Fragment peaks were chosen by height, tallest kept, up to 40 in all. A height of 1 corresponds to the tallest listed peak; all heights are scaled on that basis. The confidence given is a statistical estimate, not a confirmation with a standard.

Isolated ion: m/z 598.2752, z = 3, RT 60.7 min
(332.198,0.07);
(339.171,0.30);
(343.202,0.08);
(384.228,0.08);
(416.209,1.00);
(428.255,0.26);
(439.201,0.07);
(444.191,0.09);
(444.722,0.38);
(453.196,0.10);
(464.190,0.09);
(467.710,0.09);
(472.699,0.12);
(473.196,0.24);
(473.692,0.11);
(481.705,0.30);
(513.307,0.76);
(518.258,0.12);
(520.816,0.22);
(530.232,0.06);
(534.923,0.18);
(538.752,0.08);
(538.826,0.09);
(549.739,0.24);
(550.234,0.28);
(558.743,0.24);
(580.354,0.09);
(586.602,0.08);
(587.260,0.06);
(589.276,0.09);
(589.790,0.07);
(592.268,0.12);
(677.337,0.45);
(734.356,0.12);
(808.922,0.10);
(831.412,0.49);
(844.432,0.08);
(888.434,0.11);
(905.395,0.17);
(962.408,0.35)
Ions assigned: 416.209 (y8++); 831.412 (y8+); 677.337 (y6+); 444.722 (y9++); 962.408 (b11+); 339.171 (y6++); 481.705 (b11++); 550.234 (b13-NH3++); 473.196 (b11-NH3++); 558.743 (b13++); 549.739 (b13-H2O++); 905.395 (b10+); 592.268 (prec-H2O+++); 518.258 (y10++); 472.699 (b11-H2O++); 734.356 (y7+); 888.434 (y9+); 453.196 (b10++); 444.191 (b10-H2O++); 587.260 (b7+); 530.232 (b6+)
Top candidate: GDSRGGGGNFGPGPGSNFR
Estimated probability: 0.90
Molecular formula: C74H109N27O26 | Theoretical neutral mass: 1791.8037 Da | Mass error: +0.0 ppm | Intensity explained: 66% | Cleavages seen: 7 of 18 | Residues whose order the peaks leave open: G1-G6, G8-N9, P14-R19

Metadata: Taxon: Homo sapiens. Conditions of this sample: material: peripheral blood mononuclear cells; clinical group: acute myeloid leukemia; extract: HLA-bound peptides (immunoprecipitation). Keep in mind that nobody digested this sample with a protease before measuring it. Ion dissociation was performed by CID.